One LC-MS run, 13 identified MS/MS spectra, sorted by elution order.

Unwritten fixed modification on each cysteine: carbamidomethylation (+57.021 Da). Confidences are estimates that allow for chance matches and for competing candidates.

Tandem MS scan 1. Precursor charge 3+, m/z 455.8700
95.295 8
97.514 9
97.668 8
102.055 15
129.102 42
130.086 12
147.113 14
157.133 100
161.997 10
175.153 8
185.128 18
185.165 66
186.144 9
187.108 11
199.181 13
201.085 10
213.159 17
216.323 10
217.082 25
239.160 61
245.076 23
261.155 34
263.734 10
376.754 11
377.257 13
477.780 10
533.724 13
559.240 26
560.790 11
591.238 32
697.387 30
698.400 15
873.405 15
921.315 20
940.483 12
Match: ALDEEM[Oxidation]ERDNK
Estimated confidence: 90%
PTMs: oxidation on M6
Intensity explained: 43%
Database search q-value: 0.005
Stretches of unproven order: A1-L2, E4-D9
Assignments: {"y1 +K": 147.113, "y2 +N": 261.155, "y8^2": 533.724, "y9^2 +D": 591.238, "b2 +AL": 185.128, "y1-H2O": 129.102, "y1-NH3": 130.086, "y7-CH4SO": 873.405, "y9-CH4SO^2": 559.240, "a2": 157.133, "immonium E": 102.055}

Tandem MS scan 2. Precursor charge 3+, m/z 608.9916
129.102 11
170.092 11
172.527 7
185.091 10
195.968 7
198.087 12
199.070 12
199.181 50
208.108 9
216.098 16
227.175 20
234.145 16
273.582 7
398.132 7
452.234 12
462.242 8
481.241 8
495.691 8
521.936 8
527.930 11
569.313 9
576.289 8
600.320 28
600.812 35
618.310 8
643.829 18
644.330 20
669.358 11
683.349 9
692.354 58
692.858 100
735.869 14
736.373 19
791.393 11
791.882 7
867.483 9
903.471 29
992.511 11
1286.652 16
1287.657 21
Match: LLQSPPSAQPHSGKYSK
Estimated confidence: 90%
PTMs: none
Intensity explained: 50%
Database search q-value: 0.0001
Stretches of unproven order: P6-Q9, P10-H11, S12-Y15, S16-K17
Assignments: {"y2 +SK": 234.145, "y6": 669.358, "y8 +PH": 903.471, "y8^2": 452.234, "y12": 1286.652, "y12^2": 643.829, "y13^2 +P": 692.354, "y14^2 +S": 735.869, "b2 +LL": 227.175, "y1-H2O": 129.102, "y13-H2O^2": 683.349, "y15-NH3^2": 791.393, "a2": 199.181, "internal PPSAQ": 481.241, "y12^2 isotope": 644.330, "y14^2 isotope": 736.373, "y12 isotope": 1287.657}

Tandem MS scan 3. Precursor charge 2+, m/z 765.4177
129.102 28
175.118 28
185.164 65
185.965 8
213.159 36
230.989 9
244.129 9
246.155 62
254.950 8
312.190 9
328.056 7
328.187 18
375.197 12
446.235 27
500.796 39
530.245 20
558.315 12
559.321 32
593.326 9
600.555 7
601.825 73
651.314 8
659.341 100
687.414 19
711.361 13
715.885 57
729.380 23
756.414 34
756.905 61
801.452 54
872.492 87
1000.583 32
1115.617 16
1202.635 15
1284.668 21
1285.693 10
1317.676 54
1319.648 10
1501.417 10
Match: VLDSDKANKLAEAR
Estimated confidence: 99%
PTMs: none
Intensity explained: 89%
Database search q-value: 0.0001
Stretches of unproven order: none
Assignments: {"y1 +R": 175.118, "y2 +A": 246.155, "y3 +E": 375.197, "y4 +A": 446.235, "y5 +L": 559.321, "y6 +K": 687.414, "y7 +N": 801.452, "y8 +A": 872.492, "y9 +K": 1000.583, "y9^2": 500.796, "y10 +D": 1115.617, "y10^2": 558.315, "y11 +S": 1202.635, "y11^2": 601.825, "y12 +D": 1317.676, "y12^2": 659.341, "y13^2 +L": 715.885, "b2 +VL": 213.159, "b3 +D": 328.187, "b5 +SD": 530.245, "b7 +KA": 729.380, "b12": 1284.668, "b7-H2O": 711.361, "a2": 185.164, "p-H2O^2": 756.414, "p-NH3^2": 756.905, "internal DK": 244.129}

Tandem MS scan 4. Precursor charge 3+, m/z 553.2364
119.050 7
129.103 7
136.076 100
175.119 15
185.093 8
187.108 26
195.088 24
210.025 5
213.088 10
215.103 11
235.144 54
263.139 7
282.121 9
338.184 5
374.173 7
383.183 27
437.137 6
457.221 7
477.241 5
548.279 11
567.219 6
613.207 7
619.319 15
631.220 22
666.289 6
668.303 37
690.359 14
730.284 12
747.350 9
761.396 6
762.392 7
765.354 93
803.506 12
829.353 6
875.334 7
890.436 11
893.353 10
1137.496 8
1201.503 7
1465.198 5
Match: YVGHSM[Oxidation]SDPDSQYR
Estimated confidence: 90%
PTMs: oxidation on M6
Intensity explained: 69%
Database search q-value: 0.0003
Stretches of unproven order: Y1-V2, G3-H4, S5-D8, D10-Q12
Assignments: {"y1 +R": 175.119, "y2 +Y": 338.184, "y5 +DSQ": 668.303, "y6 +P": 765.354, "y6^2": 383.183, "y10": 1201.503, "b2 +YV": 263.139, "b4 +GH": 457.221, "b8": 893.353, "y6-H2O": 747.350, "y6-H2O^2": 374.173, "b8-H2O": 875.334, "a2": 235.144, "p^2": 829.353, "internal DP-CO": 185.093, "internal GH": 195.088, "internal DP": 213.088, "internal GHS": 282.121, "internal SM[Oxidation]SD": 437.137, "immonium Y": 136.076}

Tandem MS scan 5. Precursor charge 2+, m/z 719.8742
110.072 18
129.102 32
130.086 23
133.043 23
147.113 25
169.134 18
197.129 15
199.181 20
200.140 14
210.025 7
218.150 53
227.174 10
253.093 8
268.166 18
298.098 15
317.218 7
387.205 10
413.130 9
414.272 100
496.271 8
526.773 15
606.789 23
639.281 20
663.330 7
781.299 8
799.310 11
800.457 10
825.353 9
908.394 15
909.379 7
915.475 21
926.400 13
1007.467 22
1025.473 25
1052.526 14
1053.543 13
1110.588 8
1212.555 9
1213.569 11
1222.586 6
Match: KCSFGSSATVGLPK
Estimated confidence: 90%
PTMs: only the fixed ones
Intensity explained: 44%
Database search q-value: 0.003
Stretches of unproven order: K1-A8, G11-P13
Assignments: {"y1 +K": 147.113, "y4 +GLP": 414.272, "b8": 825.353, "b9 +T": 926.400, "b10 +V": 1025.473, "y1-H2O": 129.102, "y1-NH3": 130.086, "b9-H2O": 908.394, "b9-NH3": 909.379, "b10-H2O": 1007.467, "internal GLP": 268.166, "immonium C(cam)": 133.043}

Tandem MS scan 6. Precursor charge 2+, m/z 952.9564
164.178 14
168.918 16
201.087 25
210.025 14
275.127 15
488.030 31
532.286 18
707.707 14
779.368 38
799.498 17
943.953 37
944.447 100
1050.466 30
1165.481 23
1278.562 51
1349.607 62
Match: EALNKALDEEMERDNK
Estimated confidence: 90%
PTMs: none
Intensity explained: 69%
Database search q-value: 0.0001
Stretches of unproven order: E1-A2, L3-K5, E9-E12, R13-K16
Assignments: {"y4": 532.286, "y8": 1050.466, "y9 +D": 1165.481, "y10 +L": 1278.562, "y11 +A": 1349.607, "b2 +EA": 201.087, "p-H2O^2": 943.953, "p-NH3^2": 944.447}

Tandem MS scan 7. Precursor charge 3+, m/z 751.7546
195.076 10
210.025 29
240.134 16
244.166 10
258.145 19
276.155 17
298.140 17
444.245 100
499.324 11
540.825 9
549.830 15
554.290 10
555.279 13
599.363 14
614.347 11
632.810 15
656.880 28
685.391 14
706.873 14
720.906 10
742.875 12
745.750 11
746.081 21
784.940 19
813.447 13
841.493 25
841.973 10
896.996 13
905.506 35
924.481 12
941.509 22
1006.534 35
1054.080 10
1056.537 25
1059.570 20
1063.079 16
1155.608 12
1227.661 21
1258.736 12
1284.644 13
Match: QITTLRVTRDDLQVLEAGPK
Estimated confidence: 90%
PTMs: none
Intensity explained: 35%
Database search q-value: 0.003
Stretches of unproven order: Q1-T4, L5-L12, Q13-V14, L15-E16, A17-G18
Assignments: {"y2 +PK": 244.166, "y6": 614.347, "y8 +QV": 841.493, "y16^2": 905.506, "b4": 444.245, "b16^2": 941.509, "b19^2 +AGP": 1054.080, "y16-NH3^2": 896.996, "p-H2O^3": 745.750, "p-NH3^3": 746.081}

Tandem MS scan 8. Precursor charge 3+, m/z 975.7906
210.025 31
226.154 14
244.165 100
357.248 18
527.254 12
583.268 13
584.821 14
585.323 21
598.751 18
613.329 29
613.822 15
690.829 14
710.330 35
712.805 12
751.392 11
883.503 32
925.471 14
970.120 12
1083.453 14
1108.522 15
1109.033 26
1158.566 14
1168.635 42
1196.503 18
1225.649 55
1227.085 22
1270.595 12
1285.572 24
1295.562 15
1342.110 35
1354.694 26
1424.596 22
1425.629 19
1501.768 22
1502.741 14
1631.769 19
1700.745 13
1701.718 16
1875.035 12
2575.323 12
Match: MGPTSHVNEENVEFEGPSTPTRGDLPK
Estimated confidence: 90%
PTMs: none
Intensity explained: 64%
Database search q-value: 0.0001
Source protein: Putative heat shock protein (C3747_41g239, A0A2V2WYV3)
Stretches of unproven order: M1-V7, N8-N11, P17-T19, P20-D24, P26-K27
Assignments: {"y2 +PK": 244.165, "y3 +L": 357.248, "y8": 883.503, "y11 +PST": 1168.635, "y11^2": 584.821, "y12 +G": 1225.649, "y12^2": 613.329, "y13 +E": 1354.694, "y14 +F": 1501.768, "y14^2": 751.392, "y20^2": 1108.522, "b7": 710.330, "b11": 1196.503, "b11^2": 598.751, "b12 +V": 1295.562, "b13 +E": 1424.596, "b13^2": 712.805, "b15 +FE": 1700.745, "y2-H2O": 226.154, "p-NH3^3": 970.120, "internal PTRGD": 527.254, "y20^2 isotope": 1109.033}

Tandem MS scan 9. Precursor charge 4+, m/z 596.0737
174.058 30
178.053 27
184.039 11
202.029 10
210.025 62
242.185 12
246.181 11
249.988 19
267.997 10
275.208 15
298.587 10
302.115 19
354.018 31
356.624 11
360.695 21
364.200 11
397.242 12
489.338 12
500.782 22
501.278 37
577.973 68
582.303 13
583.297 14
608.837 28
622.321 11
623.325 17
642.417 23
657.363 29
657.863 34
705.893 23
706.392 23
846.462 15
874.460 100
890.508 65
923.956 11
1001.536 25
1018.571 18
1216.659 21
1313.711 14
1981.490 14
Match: GVYRFPPGPPPPPGAHDPTVVVK
Estimated confidence: 90%
PTMs: none
Intensity explained: 39%
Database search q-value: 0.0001
Stretches of unproven order: G1-F5, P7-G8, P12-D17, P18-V21, V22-K23
Assignments: {"y2 +VK": 246.181, "y6": 642.417, "y12": 1216.659, "y12^2": 608.837, "y13 +P": 1313.711, "y13^2": 657.363, "y14^2 +P": 705.893, "b5": 623.325, "b6^2 +P": 360.695, "b8 +PG": 874.460, "a8": 846.462, "internal PTVV": 397.242, "y13^2 isotope": 657.863, "y14^2 isotope": 706.392}

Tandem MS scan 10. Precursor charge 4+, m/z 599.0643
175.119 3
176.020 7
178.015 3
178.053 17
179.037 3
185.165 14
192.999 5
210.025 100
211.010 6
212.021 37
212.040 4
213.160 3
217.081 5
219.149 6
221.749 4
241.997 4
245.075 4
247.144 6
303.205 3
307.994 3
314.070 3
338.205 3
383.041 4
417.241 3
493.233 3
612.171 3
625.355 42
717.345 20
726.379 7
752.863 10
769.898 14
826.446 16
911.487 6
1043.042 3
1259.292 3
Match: VIDEDGLLSSDPGSKYTTALRR
Estimated confidence: 90%
PTMs: none
Intensity explained: 29%
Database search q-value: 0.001
Stretches of unproven order: V1-I2, D3-D5, G6-L7, S10-D11, P12-R21
Assignments: {"y1 +R": 175.119, "y11^2": 625.355, "y11^3": 417.241, "y13^2 +SD": 726.379, "y14^2 +S": 769.898, "y15^2 +L": 826.446, "y17^2 +GL": 911.487, "b2 +VI": 213.160, "a2": 185.165}

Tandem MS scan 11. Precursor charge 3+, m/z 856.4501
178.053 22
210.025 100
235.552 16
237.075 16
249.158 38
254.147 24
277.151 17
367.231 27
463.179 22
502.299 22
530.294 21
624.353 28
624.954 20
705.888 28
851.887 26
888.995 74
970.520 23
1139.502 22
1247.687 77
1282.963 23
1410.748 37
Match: LYTSYYPGVLYPNQLVQHKQR
Estimated confidence: 90%
PTMs: none
Intensity explained: 58%
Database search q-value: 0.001
Stretches of unproven order: L1-Y2, T3-Y5, P7-L10, P12-R21
Assignments: {"y10": 1247.687, "y10^2": 624.353, "y11 +Y": 1410.748, "y11^2": 705.888, "y15^2": 888.995, "y16^2 +Y": 970.520, "b2 +LY": 277.151, "a2": 249.158, "internal PGV": 254.147, "internal PGVL": 367.231, "internal PGVLY": 530.294}

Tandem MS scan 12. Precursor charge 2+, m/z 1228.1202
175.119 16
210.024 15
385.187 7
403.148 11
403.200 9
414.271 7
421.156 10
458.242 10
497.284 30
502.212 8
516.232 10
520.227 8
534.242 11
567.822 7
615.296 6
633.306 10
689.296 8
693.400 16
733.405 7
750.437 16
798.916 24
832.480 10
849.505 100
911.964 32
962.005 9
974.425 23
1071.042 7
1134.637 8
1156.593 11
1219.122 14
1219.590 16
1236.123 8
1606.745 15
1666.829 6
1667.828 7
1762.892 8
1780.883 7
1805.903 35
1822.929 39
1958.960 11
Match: MALSMVPEWFEVADVPRPPQR
Estimated confidence: 90%
PTMs: none
Intensity explained: 70%
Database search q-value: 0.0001
Stretches of unproven order: M1-S4, P7-E8, W9-E11, V12-D14, P16-R17, P18-Q20
Assignments: {"y1 +R": 175.119, "y4 +PPQ": 497.284, "y6 +PR": 750.437, "y7 +V": 849.505, "y10 +VAD": 1134.637, "y10^2": 567.822, "y13^2 +WFE": 798.916, "y15 +PE": 1822.929, "y15^2": 911.964, "b4": 403.200, "b5 +M": 534.242, "b6 +V": 633.306, "b17": 1958.960, "y6-NH3": 733.405, "y7-NH3": 832.480, "y15-NH3": 1805.903, "b4-H2O": 385.187, "b5-H2O": 516.232, "b6-H2O": 615.296, "p-H2O^2": 1219.122, "p-NH3^2": 1219.590, "internal PEWFE": 689.296}

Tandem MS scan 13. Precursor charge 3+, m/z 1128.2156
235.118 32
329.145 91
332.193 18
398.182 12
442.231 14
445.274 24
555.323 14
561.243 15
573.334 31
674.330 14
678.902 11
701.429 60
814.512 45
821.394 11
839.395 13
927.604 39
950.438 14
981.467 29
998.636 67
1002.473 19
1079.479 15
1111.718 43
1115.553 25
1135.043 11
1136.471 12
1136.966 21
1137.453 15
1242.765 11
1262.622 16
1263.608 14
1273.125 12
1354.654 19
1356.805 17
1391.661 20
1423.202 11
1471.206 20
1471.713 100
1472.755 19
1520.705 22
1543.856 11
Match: NVDIPHYYLFEECCADNMLALIKQLNAK
Estimated confidence: 99%
PTMs: only the fixed ones
Intensity explained: 73%
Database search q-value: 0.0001
Stretches of unproven order: N1-D3, P5-Y7, C13-D16, N26-K28
Assignments: {"y3 +NAK": 332.193, "y4 +L": 445.274, "y5 +Q": 573.334, "y6 +K": 701.429, "y7 +I": 814.512, "y8 +L": 927.604, "y9 +A": 998.636, "y10 +L": 1111.718, "y11 +M": 1242.765, "y12 +N": 1356.805, "y12^2": 678.902, "y24^2": 1471.206, "b3 +NVD": 329.145, "b4 +I": 442.231, "b7 +PHY": 839.395, "b8 +Y": 1002.473, "b9 +L": 1115.553, "b10 +F": 1262.622, "b11 +E": 1391.661, "b12 +E": 1520.705, "b18^2": 1136.471, "y21-H2O^2": 1263.608, "b7-H2O": 821.394, "internal PH": 235.118, "internal PHY": 398.182, "internal PHYY": 561.243, "internal PHYYL": 674.330, "b18^2 isotope": 1136.966}

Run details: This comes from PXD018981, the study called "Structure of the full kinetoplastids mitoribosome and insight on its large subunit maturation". Species in the dataset: Leishmania tarentolae and Trypanosoma cruzi cruzi. Protein cleavage by trypsin. The spectra were recorded on Q Exactive.